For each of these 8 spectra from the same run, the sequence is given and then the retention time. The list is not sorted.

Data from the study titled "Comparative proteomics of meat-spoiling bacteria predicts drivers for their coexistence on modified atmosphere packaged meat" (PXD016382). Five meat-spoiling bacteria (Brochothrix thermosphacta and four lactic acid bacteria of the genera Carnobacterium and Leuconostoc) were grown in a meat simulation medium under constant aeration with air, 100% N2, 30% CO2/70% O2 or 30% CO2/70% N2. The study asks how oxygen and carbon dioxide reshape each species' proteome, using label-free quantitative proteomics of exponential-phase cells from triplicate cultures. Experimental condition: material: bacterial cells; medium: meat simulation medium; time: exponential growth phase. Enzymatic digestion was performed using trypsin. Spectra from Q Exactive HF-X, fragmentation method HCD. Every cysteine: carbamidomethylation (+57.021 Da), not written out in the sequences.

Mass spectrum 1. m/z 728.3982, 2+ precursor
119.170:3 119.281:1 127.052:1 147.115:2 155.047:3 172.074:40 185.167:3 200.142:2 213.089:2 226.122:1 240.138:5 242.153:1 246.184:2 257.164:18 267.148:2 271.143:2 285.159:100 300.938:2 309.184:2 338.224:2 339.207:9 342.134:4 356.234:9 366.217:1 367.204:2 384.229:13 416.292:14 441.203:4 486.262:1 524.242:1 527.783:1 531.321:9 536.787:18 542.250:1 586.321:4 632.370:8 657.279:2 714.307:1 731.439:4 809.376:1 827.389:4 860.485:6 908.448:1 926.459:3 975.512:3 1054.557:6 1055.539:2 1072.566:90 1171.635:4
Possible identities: {"GNLVPDEVTN[+0.9840]GIVK": "99%"}
Explained peaks:
147.115: y1+
246.184: y2+
416.292: y4+
531.321: y5+
632.370: y6+
731.439: y7+
860.485: y8+
975.512: y9+
1072.566: y10+
536.787: y10++
1171.635: y11+
586.321: y11++
172.074: b2+
285.159: b3+
384.229: b4+
1054.557: y10-H2O+
1055.539: y10-NH3+
527.783: y10-H2O++
155.047: b2-NH3+
267.148: b3-H2O+
367.204: b4-NH3+
908.448: b9-NH3+
257.164: a3+
356.234: a4+
213.089: int PD
342.134: int PDE
441.203: int VPDE
542.250: int PDEVT
657.279: int PDEVTN[+0.9840]
RT (min): 46.7

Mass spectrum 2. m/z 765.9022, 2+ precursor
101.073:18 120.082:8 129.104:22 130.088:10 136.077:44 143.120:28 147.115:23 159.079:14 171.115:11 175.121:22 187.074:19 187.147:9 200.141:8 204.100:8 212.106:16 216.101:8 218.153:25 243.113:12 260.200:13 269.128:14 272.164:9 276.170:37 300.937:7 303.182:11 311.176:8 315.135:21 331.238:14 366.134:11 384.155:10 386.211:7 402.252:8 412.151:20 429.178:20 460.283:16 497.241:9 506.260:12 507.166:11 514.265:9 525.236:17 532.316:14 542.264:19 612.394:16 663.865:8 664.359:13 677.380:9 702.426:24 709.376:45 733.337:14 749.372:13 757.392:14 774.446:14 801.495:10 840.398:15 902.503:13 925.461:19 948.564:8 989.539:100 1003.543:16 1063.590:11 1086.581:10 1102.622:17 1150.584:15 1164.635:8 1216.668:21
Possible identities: {"N[+0.9840]AQNISQNSIEIAK": "95%"}
Explained peaks:
147.115: y1+
218.153: y2+
331.238: y3+
460.283: y4+
774.446: y7+
902.503: y8+
989.539: y9+
1102.622: y10+
1216.668: y11+
187.074: b2+
315.135: b3+
429.178: b4+
542.264: b5+
129.104: y1-H2O+
130.088: y1-NH3+
200.141: y2-H2O+
663.865: y12-H2O++
664.359: y12-NH3++
412.151: b4-NH3+
525.236: b5-NH3+
159.079: a2+
514.265: a5+
757.392: p-NH3++
101.073: Imm-Q
RT (min): 42.1

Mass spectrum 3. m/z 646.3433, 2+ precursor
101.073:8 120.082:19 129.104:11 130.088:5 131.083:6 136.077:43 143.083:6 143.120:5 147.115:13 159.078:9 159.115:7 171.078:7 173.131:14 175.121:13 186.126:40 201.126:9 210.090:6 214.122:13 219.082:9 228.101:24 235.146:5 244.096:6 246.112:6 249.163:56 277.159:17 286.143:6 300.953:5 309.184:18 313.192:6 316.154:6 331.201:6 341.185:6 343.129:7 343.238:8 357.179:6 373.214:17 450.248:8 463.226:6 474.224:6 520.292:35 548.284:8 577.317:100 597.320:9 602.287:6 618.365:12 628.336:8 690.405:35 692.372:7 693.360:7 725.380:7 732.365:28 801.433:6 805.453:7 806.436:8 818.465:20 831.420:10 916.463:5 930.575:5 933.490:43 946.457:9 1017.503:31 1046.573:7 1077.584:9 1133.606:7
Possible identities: {"ASSLDQIGPFTR": "99%"}
Explained peaks:
175.121: y1+
520.292: y4+
577.317: y5+
690.405: y6+
818.465: y7+
933.490: y8+
1046.573: y9+
1133.606: y10+
159.078: b2+
246.112: b3+
474.224: b5+
602.287: b6+
801.433: y7-NH3+
916.463: y8-NH3+
228.101: b3-H2O+
341.185: b4-H2O+
131.083: a2+
316.154: int SLD
357.179: int LDQ
101.073: Imm-Q
120.082: Imm-F
RT (min): 48.0

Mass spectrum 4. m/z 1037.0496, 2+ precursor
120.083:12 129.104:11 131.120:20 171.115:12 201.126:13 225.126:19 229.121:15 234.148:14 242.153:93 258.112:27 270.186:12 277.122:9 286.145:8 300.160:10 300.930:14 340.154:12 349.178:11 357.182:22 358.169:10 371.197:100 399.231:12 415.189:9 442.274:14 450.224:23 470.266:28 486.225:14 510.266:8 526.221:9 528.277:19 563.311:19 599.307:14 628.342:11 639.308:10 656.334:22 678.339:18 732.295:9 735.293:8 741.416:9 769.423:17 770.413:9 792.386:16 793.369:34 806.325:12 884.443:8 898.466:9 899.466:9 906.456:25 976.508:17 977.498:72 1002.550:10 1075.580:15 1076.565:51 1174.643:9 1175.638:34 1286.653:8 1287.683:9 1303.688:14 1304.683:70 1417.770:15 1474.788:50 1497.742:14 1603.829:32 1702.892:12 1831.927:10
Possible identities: {"IQEVEGIEVVAIN[+0.9840]DLTDSK": "98%"}
Explained peaks:
234.148: y2+
349.178: y3+
450.224: y4+
563.311: y5+
678.339: y6+
793.369: y7+
906.456: y8+
977.498: y9+
1076.565: y10+
1175.638: y11+
1304.683: y12+
1417.770: y13+
1474.788: y14+
1603.829: y15+
1702.892: y16+
1831.927: y17+
242.153: b2+
371.197: b3+
470.266: b4+
599.307: b5+
656.334: b6+
769.423: b7+
898.466: b8+
129.104: y1-H2O+
1286.653: y12-H2O+
225.126: b2-NH3+
639.308: b6-NH3+
442.274: a4+
628.342: a6+
171.115: int GI
201.126: int EV-CO
229.121: int EV
258.112: int QE
270.186: int VVA
286.145: int VEG
300.160: int EGI
340.154: int EVE-H2O
357.182: int QEV
358.169: int EVE
399.231: int VEGI
415.189: int EVEG
486.225: int QEVE
899.466: b8+ isotope
RT (min): 60.4

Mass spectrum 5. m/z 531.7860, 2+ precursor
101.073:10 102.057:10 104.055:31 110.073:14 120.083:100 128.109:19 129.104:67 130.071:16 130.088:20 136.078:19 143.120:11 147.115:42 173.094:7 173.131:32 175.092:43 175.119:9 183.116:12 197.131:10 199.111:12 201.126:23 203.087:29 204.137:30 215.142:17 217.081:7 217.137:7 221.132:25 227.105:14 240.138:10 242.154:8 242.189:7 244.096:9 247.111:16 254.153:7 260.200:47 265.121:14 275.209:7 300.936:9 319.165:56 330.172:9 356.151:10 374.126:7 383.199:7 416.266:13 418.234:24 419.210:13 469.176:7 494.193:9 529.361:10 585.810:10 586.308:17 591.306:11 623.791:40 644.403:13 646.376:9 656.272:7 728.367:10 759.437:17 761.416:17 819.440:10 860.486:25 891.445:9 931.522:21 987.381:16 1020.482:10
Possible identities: {"MATDIIVN[+0.9840]GK": "99%"}
Explained peaks:
147.115: y1+
204.137: y2+
319.165: y3+
418.234: y4+
644.403: y6+
759.437: y7+
860.486: y8+
931.522: y9+
203.087: b2+
129.104: y1-H2O+
130.088: y1-NH3+
175.092: a2+
330.172: int TDI
104.055: Imm-M
RT (min): 41.0

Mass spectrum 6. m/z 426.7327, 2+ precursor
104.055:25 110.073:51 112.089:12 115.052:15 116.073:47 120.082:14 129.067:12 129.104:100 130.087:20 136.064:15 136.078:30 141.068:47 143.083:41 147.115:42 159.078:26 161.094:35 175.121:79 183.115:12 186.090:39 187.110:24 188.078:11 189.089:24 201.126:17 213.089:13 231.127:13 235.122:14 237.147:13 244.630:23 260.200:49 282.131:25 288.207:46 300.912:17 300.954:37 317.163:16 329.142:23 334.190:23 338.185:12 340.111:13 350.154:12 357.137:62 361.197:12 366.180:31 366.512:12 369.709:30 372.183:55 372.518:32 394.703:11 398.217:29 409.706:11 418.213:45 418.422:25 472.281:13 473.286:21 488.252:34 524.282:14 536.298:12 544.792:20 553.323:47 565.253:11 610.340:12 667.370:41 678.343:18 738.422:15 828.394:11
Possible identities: {"GGANQHIR": "99%"}
Explained peaks:
175.121: y1+
288.207: y2+
553.323: y4+
667.370: y5+
334.190: y5++
738.422: y6+
369.709: y6++
398.217: y7++
115.052: b2+
186.090: b3+
565.253: b6+
678.343: b7+
536.298: y4-NH3+
361.197: y6-NH3++
418.213: p-NH3++
110.073: Imm-H
112.089: Imm-R-NH3
RT (min): 25.0

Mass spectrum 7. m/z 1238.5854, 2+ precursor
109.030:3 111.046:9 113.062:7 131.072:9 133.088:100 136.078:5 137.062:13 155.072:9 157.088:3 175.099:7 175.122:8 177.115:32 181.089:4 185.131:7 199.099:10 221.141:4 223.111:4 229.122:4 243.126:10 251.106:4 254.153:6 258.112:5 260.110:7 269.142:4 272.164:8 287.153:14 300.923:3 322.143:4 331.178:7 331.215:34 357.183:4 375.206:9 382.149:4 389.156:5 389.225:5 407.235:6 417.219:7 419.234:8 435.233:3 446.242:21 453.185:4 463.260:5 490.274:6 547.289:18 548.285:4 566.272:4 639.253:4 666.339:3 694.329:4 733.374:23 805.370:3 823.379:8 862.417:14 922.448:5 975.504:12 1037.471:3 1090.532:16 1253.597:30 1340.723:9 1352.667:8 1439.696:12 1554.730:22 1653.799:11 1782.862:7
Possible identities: {"LASYMQEVDSVYDLEWTN[+0.9840]GVR": "99%"}
Explained peaks:
175.122: y1+
331.215: y3+
446.242: y4+
547.289: y5+
733.374: y6+
862.417: y7+
975.504: y8+
1090.532: y9+
1253.597: y10+
1352.667: y11+
1439.696: y12+
1554.730: y13+
1653.799: y14+
185.131: b2+
272.164: b3+
435.233: b4+
566.272: b5+
694.329: b6+
823.379: b7+
922.448: b8+
1037.471: b9+
254.153: b3-H2O+
417.219: b4-H2O+
805.370: b7-H2O+
407.235: a4+
666.339: a6+
223.111: int SY-CO
229.122: int EV
251.106: int SY
258.112: int QE
260.110: int MQ
322.143: int ASY
357.183: int QEV
382.149: int SYM
389.156: int MQE
453.185: int ASYM
136.078: Imm-Y
RT (min): 60.5

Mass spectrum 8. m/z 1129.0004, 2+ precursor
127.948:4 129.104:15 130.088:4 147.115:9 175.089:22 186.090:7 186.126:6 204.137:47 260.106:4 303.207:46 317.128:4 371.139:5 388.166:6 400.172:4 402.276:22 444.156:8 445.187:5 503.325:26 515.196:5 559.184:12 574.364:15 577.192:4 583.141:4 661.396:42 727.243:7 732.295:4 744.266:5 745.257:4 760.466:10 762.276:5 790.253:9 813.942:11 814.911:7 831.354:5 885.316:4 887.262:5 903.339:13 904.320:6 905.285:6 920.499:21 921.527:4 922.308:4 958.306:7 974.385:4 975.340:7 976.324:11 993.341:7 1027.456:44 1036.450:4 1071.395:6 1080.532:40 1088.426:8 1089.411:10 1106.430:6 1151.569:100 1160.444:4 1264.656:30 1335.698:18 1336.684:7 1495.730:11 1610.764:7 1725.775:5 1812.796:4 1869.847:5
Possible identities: {"ANW[+15.9949]GSDDCAIACCVSATVVGK": "90%"}
Explained peaks:
147.115: y1+
204.137: y2+
303.207: y3+
402.276: y4+
503.325: y5+
574.364: y6+
661.396: y7+
760.466: y8+
920.499: y9+
1080.532: y10+
1151.569: y11+
1264.656: y12+
1335.698: y13+
1495.730: y14+
1610.764: y15+
1725.775: y16+
1869.847: y18+
186.090: b2+
388.166: b3+
445.187: b4+
762.276: b7+
922.308: b8+
993.341: b9+
1106.430: b10+
129.104: y1-H2O+
130.088: y1-NH3+
186.126: y2-H2O+
1027.456: y19-H2O++
371.139: b3-NH3+
515.196: b5-NH3+
744.266: b7-H2O+
745.257: b7-NH3+
905.285: b8-NH3+
975.340: b9-H2O+
976.324: b9-NH3+
1088.426: b10-H2O+
1089.411: b10-NH3+
1160.444: b11-NH3+
260.106: int W[+15.9949]G
317.128: int NW[+15.9949]
RT (min): 50.8